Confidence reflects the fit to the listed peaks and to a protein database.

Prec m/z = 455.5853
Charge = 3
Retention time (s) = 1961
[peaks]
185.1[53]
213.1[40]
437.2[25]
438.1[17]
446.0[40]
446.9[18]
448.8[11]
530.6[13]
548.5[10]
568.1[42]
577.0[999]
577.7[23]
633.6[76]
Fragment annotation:
577.0 → y(11) 2+
633.6 → y(12) 2+ +I
213.1 → b(2) +VI
446.0 → b(9) 2+
437.2 → b(9)-H2O 2+
185.1 → a(2)
Rank 1: VIGSGKDAYDIVK
How sure: fairly confident
PTMs: none
Backbone bonds with an ion: 3 of 12
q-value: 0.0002
Precursor neutral mass: 1363.734 Da
Order taken from the database: G3-Y9, D10-K13

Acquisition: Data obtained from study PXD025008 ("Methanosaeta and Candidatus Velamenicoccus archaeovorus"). Recorded for this sample: run type: fraction series; organism: Methanosaeta and Candidatus Velamenicoccus archaeovorus (enrichment culture); material: cells; medium: methanogenic medium with limonene as carbon source; extract: 10 000 S pellet (10kS cells); fraction: gel slice 02. The protease here was trypsin. Instrument = LTQ Orbitrap Velos; fragmentation = CID. MS2 resolution: low (0.5 m/z tolerance).